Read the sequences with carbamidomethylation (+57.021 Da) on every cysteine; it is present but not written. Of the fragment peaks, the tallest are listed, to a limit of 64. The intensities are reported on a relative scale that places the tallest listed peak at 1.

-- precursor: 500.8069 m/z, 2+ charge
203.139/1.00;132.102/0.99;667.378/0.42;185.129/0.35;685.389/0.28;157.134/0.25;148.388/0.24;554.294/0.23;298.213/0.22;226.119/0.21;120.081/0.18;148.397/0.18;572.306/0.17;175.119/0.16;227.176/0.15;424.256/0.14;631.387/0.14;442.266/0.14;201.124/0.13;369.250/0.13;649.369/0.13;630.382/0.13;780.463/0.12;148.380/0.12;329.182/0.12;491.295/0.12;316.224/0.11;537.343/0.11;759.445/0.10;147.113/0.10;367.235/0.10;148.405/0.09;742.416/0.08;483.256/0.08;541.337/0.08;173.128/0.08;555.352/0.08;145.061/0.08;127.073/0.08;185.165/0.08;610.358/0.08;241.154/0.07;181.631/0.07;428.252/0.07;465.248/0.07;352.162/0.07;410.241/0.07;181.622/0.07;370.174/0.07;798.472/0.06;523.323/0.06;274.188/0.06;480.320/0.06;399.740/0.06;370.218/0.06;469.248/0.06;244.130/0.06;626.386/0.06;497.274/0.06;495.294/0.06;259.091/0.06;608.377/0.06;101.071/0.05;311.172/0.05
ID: GSVGSIALLAL, 99%
Mods: none | Calculated monoisotopic mass: 999.5964 Da | Matched intensity: 55% | Cleavages seen: 6 of 10 | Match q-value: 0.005 | Source protein: Glutathione S-transferase 3, mitochondrial (Mgst3, G3HPP3) | Location: 115-125 | Neutral mass: 999.599 Da | Cleavage: one end was not made by the enzyme | Residues whose order the peaks leave open: G1-S2, G4-A7
Explained peaks:
203.139/1.00 y2;132.102/0.99 y1;667.378/0.42 b8-H2O;185.129/0.35 y2-H2O;685.389/0.28 b8;157.134/0.25 ?;148.388/0.24 ?;554.294/0.23 b7-H2O;298.213/0.22 y3-H2O;226.119/0.21 b3-H2O;120.081/0.18 ?;148.397/0.18 ?;572.306/0.17 b7;175.119/0.16 ?;227.176/0.15 LL internal;424.256/0.14 ?;631.387/0.14 ?;442.266/0.14 ?;201.124/0.13 SI internal;369.250/0.13 ALLA internal;649.369/0.13 ?;630.382/0.13 ?;780.463/0.12 b9-H2O;148.380/0.12 ?;329.182/0.12 GSIA internal;491.295/0.12 ?;316.224/0.11 y3;537.343/0.11 ?;759.445/0.10 ?;147.113/0.10 ?;367.235/0.10 ?;148.405/0.09 ?;742.416/0.08 ?;483.256/0.08 b6-H2O;541.337/0.08 ?;173.128/0.08 SI-CO internal;555.352/0.08 ?;145.061/0.08 b2;127.073/0.08 ?;185.165/0.08 ?;610.358/0.08 ?;241.154/0.07 ?;181.631/0.07 ?;428.252/0.07 ?;465.248/0.07 ?;352.162/0.07 ?;410.241/0.07 ?;181.622/0.07 ?;370.174/0.07 b5-H2O;798.472/0.06 b9;523.323/0.06 ?;274.188/0.06 ?;480.320/0.06 ?;399.740/0.06 ?;370.218/0.06 ?;469.248/0.06 ?;244.130/0.06 b3;626.386/0.06 ?;497.274/0.06 ?;495.294/0.06 ?;259.091/0.06 ?;608.377/0.06 ?;101.071/0.05 ?;311.172/0.05 ?

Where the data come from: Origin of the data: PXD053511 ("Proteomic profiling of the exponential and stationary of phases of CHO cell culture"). The sample was sourced from Cricetulus griseus. Cells treated briefly with cycloheximide, pelleted, RIPA lysis with sonication, semi-automated SP3 tryptic digestion; nano-LC C18 (50 cm PepMap) 140 min gradient, Orbitrap Eclipse positive-mode DDA with HCD, Orbitrap MS2. Conditions of this sample: strain: CHO-K1GS (non-antibody producing); material: cell pellet; medium: CD FortiCHO with 4 mM L-glutamine; treatment: cycloheximide before harvest; dose: 100 µg/ml for 5 min; time: 96 h (exponential phase). The protease here was trypsin. Setup: Orbitrap Eclipse, HCD.